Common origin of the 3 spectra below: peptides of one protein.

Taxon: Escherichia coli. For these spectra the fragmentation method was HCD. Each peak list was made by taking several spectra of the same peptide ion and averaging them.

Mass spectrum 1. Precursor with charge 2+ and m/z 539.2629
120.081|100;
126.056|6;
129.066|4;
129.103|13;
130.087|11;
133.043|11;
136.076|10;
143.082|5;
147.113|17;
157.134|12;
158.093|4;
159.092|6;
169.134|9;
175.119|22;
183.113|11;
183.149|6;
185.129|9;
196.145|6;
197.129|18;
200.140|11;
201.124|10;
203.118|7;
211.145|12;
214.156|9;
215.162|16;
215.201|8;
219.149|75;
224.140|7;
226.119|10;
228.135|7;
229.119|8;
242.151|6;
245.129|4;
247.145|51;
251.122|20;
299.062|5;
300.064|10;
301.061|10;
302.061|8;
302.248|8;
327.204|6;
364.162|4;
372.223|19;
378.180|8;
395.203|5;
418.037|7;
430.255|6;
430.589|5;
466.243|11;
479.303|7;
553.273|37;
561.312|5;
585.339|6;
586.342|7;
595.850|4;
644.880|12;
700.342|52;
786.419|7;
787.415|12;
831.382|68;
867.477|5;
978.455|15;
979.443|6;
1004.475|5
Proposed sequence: VFMFSAGYR, secure
Fragment annotation:
120.081|100 "imm(F)";
126.056|6 "none";
129.066|4 "int. AG";
129.103|13 "none";
130.087|11 "none";
133.043|11 "none";
136.076|10 "imm(Y)";
143.082|5 "none";
147.113|17 "none";
157.134|12 "none";
158.093|4 "y1-NH3";
159.092|6 "none";
169.134|9 "none";
175.119|22 "y1";
183.113|11 "none";
183.149|6 "none";
185.129|9 "none";
196.145|6 "none";
197.129|18 "none";
200.140|11 "none";
201.124|10 "none";
203.118|7 "none";
211.145|12 "none";
214.156|9 "none";
215.162|16 "none";
215.201|8 "none";
219.149|75 "a2";
224.140|7 "none";
226.119|10 "none";
228.135|7 "none";
229.119|8 "none";
242.151|6 "none";
245.129|4 "none";
247.145|51 "b2";
251.122|20 "none";
299.062|5 "none";
300.064|10 "none";
301.061|10 "none";
302.061|8 "none";
302.248|8 "none";
327.204|6 "none";
364.162|4 "none";
372.223|19 "none";
378.180|8 "b3";
395.203|5 "y3";
418.037|7 "none";
430.255|6 "none";
430.589|5 "none";
466.243|11 "y4";
479.303|7 "none";
553.273|37 "y5";
561.312|5 "none";
585.339|6 "none";
586.342|7 "none";
595.850|4 "none";
644.880|12 "none";
700.342|52 "y6";
786.419|7 "none";
787.415|12 "none";
831.382|68 "y7";
867.477|5 "none";
978.455|15 "y8";
979.443|6 "y8 isotope";
1004.475|5 "none"

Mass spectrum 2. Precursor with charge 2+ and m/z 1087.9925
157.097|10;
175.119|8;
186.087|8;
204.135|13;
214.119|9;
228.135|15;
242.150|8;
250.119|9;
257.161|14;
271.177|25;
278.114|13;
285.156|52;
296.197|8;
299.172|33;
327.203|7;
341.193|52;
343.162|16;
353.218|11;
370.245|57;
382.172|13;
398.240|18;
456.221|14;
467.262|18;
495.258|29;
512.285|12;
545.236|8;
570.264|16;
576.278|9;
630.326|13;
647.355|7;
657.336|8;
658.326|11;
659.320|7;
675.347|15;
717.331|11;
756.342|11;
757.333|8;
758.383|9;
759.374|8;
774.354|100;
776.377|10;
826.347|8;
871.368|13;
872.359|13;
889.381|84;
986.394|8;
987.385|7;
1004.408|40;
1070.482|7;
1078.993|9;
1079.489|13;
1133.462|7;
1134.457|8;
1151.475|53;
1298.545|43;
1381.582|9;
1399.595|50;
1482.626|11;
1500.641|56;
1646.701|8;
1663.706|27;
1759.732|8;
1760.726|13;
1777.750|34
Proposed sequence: VGAGINYTTFFDN[Deamidated]GFNDHGK, secure
Fragment annotation:
157.097|10 "b2";
175.119|8 "none";
186.087|8 "int. GAG";
204.135|13 "y2";
214.119|9 "none";
228.135|15 "b3";
242.150|8 "int. AGI";
250.119|9 "int. NY-CO";
257.161|14 "a4";
271.177|25 "none";
278.114|13 "int. NY";
285.156|52 "b4";
296.197|8 "none";
299.172|33 "int. GAGI";
327.203|7 "none";
341.193|52 "y3";
343.162|16 "none";
353.218|11 "none";
370.245|57 "a5";
382.172|13 "none";
398.240|18 "b5";
456.221|14 "y4";
467.262|18 "none";
495.258|29 "b6-NH3";
512.285|12 "b6";
545.236|8 "none";
570.264|16 "y5";
576.278|9 "none";
630.326|13 "none";
647.355|7 "a7";
657.336|8 "b7-H2O";
658.326|11 "b7-NH3";
659.320|7 "b7-NH3 isotope";
675.347|15 "b7";
717.331|11 "y6";
756.342|11 "y7-H2O";
757.333|8 "y7-NH3";
758.383|9 "b8-H2O";
759.374|8 "b8-NH3";
774.354|100 "y7";
776.377|10 "none";
826.347|8 "none";
871.368|13 "y8-H2O";
872.359|13 "y8-NH3";
889.381|84 "y8";
986.394|8 "none";
987.385|7 "y9-NH3";
1004.408|40 "y9";
1070.482|7 "none";
1078.993|9 "parent-H2O++";
1079.489|13 "parent-NH3++";
1133.462|7 "y10-H2O";
1134.457|8 "y10-NH3";
1151.475|53 "y10";
1298.545|43 "y11";
1381.582|9 "y12-H2O";
1399.595|50 "y12";
1482.626|11 "y13-H2O";
1500.641|56 "y13";
1646.701|8 "none";
1663.706|27 "y14";
1759.732|8 "y15-H2O";
1760.726|13 "y15-NH3";
1777.750|34 "y15"

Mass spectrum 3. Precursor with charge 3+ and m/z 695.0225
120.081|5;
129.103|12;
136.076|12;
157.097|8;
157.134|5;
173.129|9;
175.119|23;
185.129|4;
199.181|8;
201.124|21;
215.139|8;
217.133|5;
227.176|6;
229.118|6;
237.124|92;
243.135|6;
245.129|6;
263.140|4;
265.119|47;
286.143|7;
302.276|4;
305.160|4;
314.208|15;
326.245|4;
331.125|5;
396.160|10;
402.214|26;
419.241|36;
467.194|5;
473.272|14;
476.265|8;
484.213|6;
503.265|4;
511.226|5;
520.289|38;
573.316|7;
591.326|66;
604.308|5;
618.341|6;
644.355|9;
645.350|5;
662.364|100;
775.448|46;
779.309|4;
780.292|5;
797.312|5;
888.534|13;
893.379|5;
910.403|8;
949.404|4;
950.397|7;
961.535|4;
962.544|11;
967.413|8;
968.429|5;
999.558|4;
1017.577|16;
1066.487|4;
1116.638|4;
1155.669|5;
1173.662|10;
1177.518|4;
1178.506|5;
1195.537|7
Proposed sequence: TYMATDNIGVELLAATPFR, secure
Fragment annotation:
120.081|5 "imm(F)";
129.103|12 "int. GV-CO";
136.076|12 "imm(Y)";
157.097|8 "int. GV";
157.134|5 "int. LA-CO";
173.129|9 "none";
175.119|23 "y1";
185.129|4 "int. LA";
199.181|8 "int. LL-CO";
201.124|21 "int. VE-CO";
215.139|8 "int. EL-CO";
217.133|5 "int. PF-CO";
227.176|6 "int. LL";
229.118|6 "int. VE";
237.124|92 "a2";
243.135|6 "int. EL";
245.129|6 "int. PF";
263.140|4 "none";
265.119|47 "b2";
286.143|7 "int. GVE";
302.276|4 "none";
305.160|4 "y2-NH3";
314.208|15 "none";
326.245|4 "none";
331.125|5 "int. TDN";
396.160|10 "b3";
402.214|26 "y3-NH3";
419.241|36 "y3";
467.194|5 "b4";
473.272|14 "none";
476.265|8 "none";
484.213|6 "none";
503.265|4 "y4-NH3";
511.226|5 "none";
520.289|38 "y4";
573.316|7 "y5-H2O";
591.326|66 "y5";
604.308|5 "none";
618.341|6 "none";
644.355|9 "y6-H2O";
645.350|5 "y6-H2O isotope";
662.364|100 "y6";
775.448|46 "y7";
779.309|4 "b7-H2O";
780.292|5 "b7-NH3";
797.312|5 "b7";
888.534|13 "y8";
893.379|5 "b8-NH3";
910.403|8 "b8";
949.404|4 "b9-H2O";
950.397|7 "b9-NH3";
961.535|4 "none";
962.544|11 "none";
967.413|8 "b9";
968.429|5 "b9 isotope";
999.558|4 "y9-H2O";
1017.577|16 "y9";
1066.487|4 "b10";
1116.638|4 "y10";
1155.669|5 "y11-H2O";
1173.662|10 "y11";
1177.518|4 "b11-H2O";
1178.506|5 "b11-NH3";
1195.537|7 "b11"

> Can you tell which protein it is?
Outer membrane protein W (ompW, P0A915).

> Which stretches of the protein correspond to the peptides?
TYMATDNIGVELLAATPFR (65-83), VGAGINYTTFFDNGFNDHGK (121-140), VFMFSAGYR (203-211).

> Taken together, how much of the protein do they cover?
48 of the 212 residues, or 23%.